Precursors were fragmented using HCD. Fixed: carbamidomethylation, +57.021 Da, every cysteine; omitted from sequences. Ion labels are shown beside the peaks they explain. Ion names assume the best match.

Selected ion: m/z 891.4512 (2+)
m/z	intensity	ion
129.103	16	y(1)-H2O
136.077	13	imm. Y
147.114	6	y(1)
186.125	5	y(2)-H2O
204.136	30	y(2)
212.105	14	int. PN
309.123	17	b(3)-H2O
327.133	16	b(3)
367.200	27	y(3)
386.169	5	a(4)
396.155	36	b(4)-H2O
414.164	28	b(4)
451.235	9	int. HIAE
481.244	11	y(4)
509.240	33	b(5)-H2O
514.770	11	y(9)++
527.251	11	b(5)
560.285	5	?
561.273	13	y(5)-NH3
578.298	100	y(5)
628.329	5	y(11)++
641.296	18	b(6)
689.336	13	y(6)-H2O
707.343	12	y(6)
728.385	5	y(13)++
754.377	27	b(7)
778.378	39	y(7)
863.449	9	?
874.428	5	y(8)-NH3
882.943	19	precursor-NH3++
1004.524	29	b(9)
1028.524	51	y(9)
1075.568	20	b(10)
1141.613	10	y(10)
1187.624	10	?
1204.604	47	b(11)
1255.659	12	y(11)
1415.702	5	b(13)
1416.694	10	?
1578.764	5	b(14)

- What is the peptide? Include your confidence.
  {"[Gln->pyro-Glu]-QSQSLNIHIAEPNYGK": "firm, 99%"}

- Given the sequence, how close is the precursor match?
  Taking 891.4445 as the calculated m/z, the error equals +7.5 ppm.

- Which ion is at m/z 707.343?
  The m/z 707.343 peak is y(6), meaning the last 6 residues (EPNYGK), charge 1+.